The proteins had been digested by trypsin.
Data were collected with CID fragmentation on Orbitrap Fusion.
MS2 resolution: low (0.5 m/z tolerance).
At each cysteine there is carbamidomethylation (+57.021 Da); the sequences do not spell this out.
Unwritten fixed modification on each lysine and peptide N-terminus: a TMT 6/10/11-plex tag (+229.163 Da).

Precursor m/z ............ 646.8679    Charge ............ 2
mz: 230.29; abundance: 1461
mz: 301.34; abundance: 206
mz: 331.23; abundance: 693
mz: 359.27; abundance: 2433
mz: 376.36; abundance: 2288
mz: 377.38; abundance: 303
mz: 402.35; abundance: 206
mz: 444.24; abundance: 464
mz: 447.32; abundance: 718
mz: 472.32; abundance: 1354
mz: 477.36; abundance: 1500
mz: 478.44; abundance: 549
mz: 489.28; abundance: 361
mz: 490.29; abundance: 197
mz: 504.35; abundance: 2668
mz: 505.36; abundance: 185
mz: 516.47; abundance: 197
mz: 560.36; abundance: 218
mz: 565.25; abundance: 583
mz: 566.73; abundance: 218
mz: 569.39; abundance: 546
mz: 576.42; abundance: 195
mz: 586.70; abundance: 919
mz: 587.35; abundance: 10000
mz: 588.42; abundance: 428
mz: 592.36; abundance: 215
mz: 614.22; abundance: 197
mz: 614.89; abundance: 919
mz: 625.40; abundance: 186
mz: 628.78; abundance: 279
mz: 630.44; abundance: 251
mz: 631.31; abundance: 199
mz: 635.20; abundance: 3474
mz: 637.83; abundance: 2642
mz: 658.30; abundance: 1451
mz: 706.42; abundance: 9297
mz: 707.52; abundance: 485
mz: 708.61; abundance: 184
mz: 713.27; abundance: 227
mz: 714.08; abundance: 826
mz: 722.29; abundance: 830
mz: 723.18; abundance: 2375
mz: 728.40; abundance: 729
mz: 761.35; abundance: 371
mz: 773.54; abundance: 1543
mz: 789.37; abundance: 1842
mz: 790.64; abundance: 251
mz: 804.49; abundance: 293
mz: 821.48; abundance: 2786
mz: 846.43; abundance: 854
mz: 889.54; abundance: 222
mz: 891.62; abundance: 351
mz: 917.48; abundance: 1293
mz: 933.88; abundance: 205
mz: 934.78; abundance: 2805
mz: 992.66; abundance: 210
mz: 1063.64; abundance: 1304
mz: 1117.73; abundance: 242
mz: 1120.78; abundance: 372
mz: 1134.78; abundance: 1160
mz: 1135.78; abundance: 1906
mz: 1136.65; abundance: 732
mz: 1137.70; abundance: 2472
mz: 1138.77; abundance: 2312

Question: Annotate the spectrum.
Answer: 376.36 (y1 +K), 447.32 (y2 +A), 504.35 (y3 +G), 635.20 (y4 +M), 706.42 (y5 +A), 821.48 (y6 +D), 359.27 (b1 +E), 472.32 (b2 +I), 587.35 (b3 +D), 658.30 (b4 +A), 789.37 (b5 +M), 846.43 (b6 +G), 917.48 (b7 +A), 804.49 (y6-NH3), 569.39 (b3-H2O), 331.23 (a1), 444.24 (a2), 630.44 (a4), 889.54 (a7), 637.83 (prec-H2O^2), 377.38 (y1+i), 505.36 (y3+i), 588.42 (b3+i), 707.52 (y5+i)

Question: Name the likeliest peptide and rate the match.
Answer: EIDAMGAK
Conf.: firm

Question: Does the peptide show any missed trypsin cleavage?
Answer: Missed cleavages: none.